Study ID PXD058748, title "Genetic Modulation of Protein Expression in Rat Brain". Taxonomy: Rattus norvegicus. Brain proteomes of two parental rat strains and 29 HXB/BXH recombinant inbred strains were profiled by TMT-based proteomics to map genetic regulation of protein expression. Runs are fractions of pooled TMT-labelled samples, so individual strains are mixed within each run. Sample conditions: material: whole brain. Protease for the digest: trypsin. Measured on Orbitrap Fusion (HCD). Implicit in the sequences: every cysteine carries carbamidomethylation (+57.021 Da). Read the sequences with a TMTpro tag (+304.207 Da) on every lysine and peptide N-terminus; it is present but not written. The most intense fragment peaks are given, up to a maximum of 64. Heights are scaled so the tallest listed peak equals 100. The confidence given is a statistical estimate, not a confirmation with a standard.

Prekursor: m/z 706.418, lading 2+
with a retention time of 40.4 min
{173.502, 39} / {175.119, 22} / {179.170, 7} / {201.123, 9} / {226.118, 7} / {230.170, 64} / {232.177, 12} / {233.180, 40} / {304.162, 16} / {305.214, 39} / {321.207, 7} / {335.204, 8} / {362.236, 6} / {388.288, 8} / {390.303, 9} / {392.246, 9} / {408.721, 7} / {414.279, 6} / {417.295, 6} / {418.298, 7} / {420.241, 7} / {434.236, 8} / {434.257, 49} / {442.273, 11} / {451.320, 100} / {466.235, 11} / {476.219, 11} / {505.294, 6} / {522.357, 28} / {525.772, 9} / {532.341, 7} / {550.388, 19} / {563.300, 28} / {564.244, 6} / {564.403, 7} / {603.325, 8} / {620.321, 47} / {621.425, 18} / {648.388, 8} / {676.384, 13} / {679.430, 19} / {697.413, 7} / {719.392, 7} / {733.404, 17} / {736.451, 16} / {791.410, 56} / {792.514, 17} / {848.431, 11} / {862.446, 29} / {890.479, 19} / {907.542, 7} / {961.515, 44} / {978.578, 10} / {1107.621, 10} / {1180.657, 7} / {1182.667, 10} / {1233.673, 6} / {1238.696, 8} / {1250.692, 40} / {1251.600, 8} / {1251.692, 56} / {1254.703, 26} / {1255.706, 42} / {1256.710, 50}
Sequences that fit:
  EADIEVK [98%]
PTMs: only the fixed ones
Elemental formula: C50[13C]14H108N10[15N]4O20
Share of listed intensity explained: 33%
Bonds covered: 6 of 6
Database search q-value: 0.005
Protein match: Nestin (Nes, P21263)
Location: 498-504
Taxon: Rattus norvegicus
Stretches of unproven order: none
Identified fragments:
451.320 y(1)+
434.257 b(1)+
620.321 b(3)+
961.515 b(6)+
305.214 tag ion
862.446 b(5)+
550.388 y(2)+
679.430 y(3)+
733.404 b(4)+
792.514 y(4)+
978.578 y(6)+
697.413 p-H2O++
907.542 y(5)+
505.294 b(2)+